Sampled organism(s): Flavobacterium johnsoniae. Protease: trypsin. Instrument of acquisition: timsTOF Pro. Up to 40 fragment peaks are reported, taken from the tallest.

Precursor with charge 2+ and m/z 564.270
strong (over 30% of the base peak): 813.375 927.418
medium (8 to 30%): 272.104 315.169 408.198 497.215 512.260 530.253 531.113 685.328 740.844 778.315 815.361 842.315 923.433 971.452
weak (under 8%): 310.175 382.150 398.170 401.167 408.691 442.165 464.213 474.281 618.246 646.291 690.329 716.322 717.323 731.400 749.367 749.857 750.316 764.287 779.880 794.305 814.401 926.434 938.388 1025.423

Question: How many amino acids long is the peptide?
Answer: 10 residues long.

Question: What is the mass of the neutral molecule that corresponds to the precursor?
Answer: The value is 1126.525 Da, the product of (m/z − 1.00728) and 2.

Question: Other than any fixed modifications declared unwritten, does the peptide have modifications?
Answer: Yes. Mods: deamidation on N6.

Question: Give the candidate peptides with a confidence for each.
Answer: TVNPAN[Deamidated]YGYK (confidence 98%)

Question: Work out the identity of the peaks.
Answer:
| m/z | ion |
|---|---|
| 310.175 | y2 |
| 315.169 | b3 |
| 464.213 | y8++ |
| 716.322 | y6 |
| 813.375 | y7 |
| 927.418 | y8 |

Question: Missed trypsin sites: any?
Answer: No site was missed.

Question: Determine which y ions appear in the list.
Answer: y2, y6, y7 and y8.

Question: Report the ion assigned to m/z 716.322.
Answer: The ion observed at m/z 716.322 is y6. It represents the last 6 residues (ANYGYK), charge 1+.

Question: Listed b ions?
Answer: b3.